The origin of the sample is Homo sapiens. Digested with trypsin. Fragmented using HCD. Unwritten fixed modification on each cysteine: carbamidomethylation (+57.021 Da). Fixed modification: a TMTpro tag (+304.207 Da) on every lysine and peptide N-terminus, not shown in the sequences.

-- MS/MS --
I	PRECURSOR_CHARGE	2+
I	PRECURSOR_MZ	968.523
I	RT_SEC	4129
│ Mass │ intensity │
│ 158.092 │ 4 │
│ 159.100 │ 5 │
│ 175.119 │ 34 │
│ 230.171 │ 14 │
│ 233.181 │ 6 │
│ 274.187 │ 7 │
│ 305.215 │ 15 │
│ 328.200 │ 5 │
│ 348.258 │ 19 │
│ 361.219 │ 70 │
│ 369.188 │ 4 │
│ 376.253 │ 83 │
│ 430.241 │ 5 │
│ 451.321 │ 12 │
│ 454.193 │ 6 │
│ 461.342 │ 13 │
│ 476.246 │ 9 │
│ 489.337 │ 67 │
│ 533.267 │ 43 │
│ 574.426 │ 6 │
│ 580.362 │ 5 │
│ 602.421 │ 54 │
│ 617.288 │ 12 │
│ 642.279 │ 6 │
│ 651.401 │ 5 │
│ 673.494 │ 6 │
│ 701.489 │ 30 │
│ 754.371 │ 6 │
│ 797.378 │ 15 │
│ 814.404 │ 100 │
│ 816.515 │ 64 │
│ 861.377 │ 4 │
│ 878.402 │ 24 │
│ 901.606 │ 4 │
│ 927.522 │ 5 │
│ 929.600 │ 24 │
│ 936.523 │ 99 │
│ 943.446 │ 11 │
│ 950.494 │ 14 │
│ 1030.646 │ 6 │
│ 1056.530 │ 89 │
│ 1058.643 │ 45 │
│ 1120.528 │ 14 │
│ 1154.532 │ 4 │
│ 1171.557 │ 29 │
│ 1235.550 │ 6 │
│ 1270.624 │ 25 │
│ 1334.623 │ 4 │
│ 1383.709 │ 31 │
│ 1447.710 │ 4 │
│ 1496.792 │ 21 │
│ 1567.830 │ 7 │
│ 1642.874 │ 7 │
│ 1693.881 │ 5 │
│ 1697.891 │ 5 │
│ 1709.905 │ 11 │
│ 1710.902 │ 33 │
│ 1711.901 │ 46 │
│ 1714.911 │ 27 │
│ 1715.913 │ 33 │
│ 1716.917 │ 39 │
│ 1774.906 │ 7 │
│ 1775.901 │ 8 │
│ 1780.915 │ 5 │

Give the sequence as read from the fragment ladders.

The precursor, m/z 968.523 with charge state 2+, has neutral mass 1935.031 Da.

From the C-terminus, the y series, with water plus one proton (19.018) as its origin:
y1 175.119: +156.101 = R
y2 274.187: +99.068 = V
y3 361.219: +87.032 = S
y4 476.246: +115.027 = D
y? 878.402: +402.156 = a gap that this step does not resolve
y? 1120.528: +242.126 = possibly E + L/I
y? 1235.550: +115.022 = D
y? 1334.623: +99.073 = V
y? 1447.710: +113.087 = L/I
Gap between the last y ion and the whole peptide (MH+): 488.33 = possibly A + L/I, after taking off the terminal +304.21

b ladder, read from the N-terminal end, beginning with a proton (1.007):
b1 376.253: +375.246 = A with the terminal +304.21
b2 489.337: +113.084 = L/I
b3 602.421: +113.084 = L/I
b4 701.489: +99.068 = V
b5 816.515: +115.026 = D
b6 929.600: +113.085 = L/I
b7 1058.643: +129.043 = E

Result: ALLVDLE(402.156 Da)DSVR, incomplete where a mass is shown. Leu and Ile weigh the same, so both are written L.

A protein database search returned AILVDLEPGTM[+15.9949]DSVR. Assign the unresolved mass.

Gap 402.156 -> PGTM[+15.9949] (402.157)
Its calculated mass is 1935.031 Da, and the precursor gives 1935.031.

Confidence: confident
Ions assigned: y1-NH3 158.092 | y1 175.119 | y2 274.187 | whole tag 305.215 | a1 348.258 | y3 361.219 | b1 376.253 | a2 461.342 | y4 476.246 | b2 489.337 | a3 574.426 | b3 602.421 | a4 673.494 | b4 701.489 | y8-CH4SO 814.404 | b5 816.515 | y8-NH3 861.377 | y8 878.402 | a6 901.606 | b6 929.600 | parent-CH4SO²⁺ 936.523 | y9-CH4SO 943.446 | a7 1030.646 | y10-CH4SO 1056.530 | b7 1058.643 | y10 1120.528 | y11-CH4SO 1171.557 | y11 1235.550 | y12-CH4SO 1270.624 | y12 1334.623 | y13-CH4SO 1383.709 | y13 1447.710 | y14-CH4SO 1496.792